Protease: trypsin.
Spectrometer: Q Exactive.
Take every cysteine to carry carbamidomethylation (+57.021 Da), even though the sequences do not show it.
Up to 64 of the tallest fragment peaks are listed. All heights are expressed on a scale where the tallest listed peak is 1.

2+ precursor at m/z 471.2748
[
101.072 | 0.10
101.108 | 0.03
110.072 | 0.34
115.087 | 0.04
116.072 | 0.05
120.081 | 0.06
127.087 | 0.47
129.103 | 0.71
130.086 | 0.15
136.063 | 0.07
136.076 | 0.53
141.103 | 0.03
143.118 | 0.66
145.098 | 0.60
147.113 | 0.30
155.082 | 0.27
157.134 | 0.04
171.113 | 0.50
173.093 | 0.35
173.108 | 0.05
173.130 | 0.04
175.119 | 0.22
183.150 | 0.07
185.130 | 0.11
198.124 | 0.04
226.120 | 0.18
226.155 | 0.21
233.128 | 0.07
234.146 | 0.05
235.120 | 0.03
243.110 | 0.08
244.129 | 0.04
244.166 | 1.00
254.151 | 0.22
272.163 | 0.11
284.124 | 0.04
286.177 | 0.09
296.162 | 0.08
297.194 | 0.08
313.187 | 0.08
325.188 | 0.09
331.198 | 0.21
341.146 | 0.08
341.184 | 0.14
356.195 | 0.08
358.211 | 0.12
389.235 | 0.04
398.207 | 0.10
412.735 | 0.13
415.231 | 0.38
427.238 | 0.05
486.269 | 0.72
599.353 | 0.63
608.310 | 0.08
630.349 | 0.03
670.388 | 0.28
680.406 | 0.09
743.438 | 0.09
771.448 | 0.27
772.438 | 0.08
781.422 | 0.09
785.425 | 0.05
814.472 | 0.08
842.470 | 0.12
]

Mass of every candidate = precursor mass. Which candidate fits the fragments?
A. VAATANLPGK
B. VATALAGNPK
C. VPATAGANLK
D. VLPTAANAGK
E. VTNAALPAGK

Answer: B

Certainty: confident
Identified fragments:
m/z 101.108: immonium K
m/z 129.103: y1-H2O
m/z 130.086: y1-NH3
m/z 143.118: a2
m/z 145.098: int. AT-CO
m/z 147.113: y1
m/z 155.082: int. AT-H2O
m/z 157.134: int. AL-CO
m/z 171.113: b2
m/z 173.093: int. AT
m/z 185.130: int. AL
m/z 226.120: int. ATA-H2O
m/z 226.155: y2-H2O
m/z 243.110: int. AGN
m/z 244.129: int. ATA
m/z 244.166: y2
m/z 254.151: b3-H2O
m/z 272.163: b3
m/z 286.177: int. TAL
m/z 313.187: int. ALAG
m/z 325.188: b4-H2O
m/z 341.184: y3-NH3
m/z 356.195: int. LAGN
m/z 358.211: y3
m/z 398.207: y4-NH3
m/z 412.735: y9-H2O++
m/z 415.231: y4
m/z 486.269: y5
m/z 599.353: y6
m/z 670.388: y7
m/z 842.470: y9